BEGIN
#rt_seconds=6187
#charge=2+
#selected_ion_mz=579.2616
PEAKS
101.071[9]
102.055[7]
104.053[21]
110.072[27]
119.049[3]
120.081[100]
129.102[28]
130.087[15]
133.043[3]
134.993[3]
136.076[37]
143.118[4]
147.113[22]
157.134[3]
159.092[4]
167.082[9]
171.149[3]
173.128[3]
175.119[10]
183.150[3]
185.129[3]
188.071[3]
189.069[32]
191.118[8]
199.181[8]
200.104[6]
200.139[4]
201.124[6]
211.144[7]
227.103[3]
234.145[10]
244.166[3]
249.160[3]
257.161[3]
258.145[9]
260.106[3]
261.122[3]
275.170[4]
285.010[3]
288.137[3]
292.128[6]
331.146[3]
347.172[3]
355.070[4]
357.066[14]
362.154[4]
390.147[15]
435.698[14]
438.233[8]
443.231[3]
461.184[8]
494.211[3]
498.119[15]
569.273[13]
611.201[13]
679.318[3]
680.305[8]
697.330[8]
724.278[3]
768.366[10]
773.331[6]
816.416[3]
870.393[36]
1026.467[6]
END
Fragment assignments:
y1+	147.113
y2+	275.170
y3+	438.233
y4+	569.273
y5+	697.330
y6+	768.366
b3+	390.147
b4+	461.184
y1-H2O+	129.102
y1-NH3+	130.087
y2-H2O+	257.161
y2-NH3+	258.145
y5-NH3+	680.305
a3+	362.154
int AQ	200.104
int QM	260.106
int YQ	292.128
int FAQ	347.172
immonium Q	101.071
immonium M	104.053
immonium F	120.081
immonium Y	136.076
Ranking:
1) [-17.0265]-QMFAQMYQK	high
Mods: cyclisation to pyroglutamate on the N-terminus | Chemical formula: C52H76N12O14S2 | Calculated mass: 1156.5045 Da | Bond coverage: 6 of 8 | From protein: Annexin A7 (ANXA7, P20073) | Position in protein: 456-464 | Taxon: Homo sapiens | Measured neutral mass: 1156.509 Da

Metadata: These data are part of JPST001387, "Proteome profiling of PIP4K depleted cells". Sample: Homo sapiens. Sample conditions: strain: U2OS; material: cells. The proteins underwent trypsin digestion. MS/MS acquired on Q Exactive.